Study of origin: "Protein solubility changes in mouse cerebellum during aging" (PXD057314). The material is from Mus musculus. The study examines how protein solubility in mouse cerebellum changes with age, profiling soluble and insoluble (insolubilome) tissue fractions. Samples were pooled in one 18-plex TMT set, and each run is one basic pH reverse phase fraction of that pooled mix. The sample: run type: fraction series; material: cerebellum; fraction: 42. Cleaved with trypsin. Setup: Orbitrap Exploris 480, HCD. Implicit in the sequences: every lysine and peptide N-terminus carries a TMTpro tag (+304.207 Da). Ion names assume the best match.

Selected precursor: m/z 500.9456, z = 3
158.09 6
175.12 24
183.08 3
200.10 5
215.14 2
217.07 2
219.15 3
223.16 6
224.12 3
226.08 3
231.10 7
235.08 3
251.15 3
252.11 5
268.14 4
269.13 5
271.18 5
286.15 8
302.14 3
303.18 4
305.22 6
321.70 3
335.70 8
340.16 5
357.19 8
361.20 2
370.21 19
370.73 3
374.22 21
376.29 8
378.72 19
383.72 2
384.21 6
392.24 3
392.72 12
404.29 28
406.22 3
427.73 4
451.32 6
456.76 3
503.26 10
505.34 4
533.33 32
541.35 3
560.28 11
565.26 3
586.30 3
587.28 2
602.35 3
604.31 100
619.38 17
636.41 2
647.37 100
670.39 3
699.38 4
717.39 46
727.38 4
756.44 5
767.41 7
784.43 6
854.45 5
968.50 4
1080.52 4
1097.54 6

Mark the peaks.
175.12 y1, 303.18 y2, 374.22 y3, 503.26 y4, 604.31 y5, 717.39 y6, 854.45 y7, 427.73 y7++, 968.50 y8, 1097.54 y9, 404.29 b1, 533.33 b2, 647.37 b3, 784.43 b4, 392.72 b4++, 158.09 y1-NH3, 286.15 y2-NH3, 357.19 y3-NH3, 586.30 y5-H2O, 587.28 y5-NH3, 699.38 y6-H2O, 1080.52 y9-NH3, 767.41 b4-NH3, 383.72 b4-H2O++, 384.21 b4-NH3++, 376.29 a1, 505.34 a2, 619.38 a3, 756.44 a4, 200.10 internal-AQ, 215.14 internal-IT, 223.16 internal-HI-CO, 224.12 internal-NH-CO, 231.10 internal-TE, 251.15 internal-HI, 252.11 internal-NH, 302.14 internal-TEA, 305.22 whole tag

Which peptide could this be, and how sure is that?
{"VENHITEAQR": 0.99}

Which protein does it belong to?
ATP-binding cassette subfamily G member 4 (Abcg4, Q91WA9), residues 40 to 49.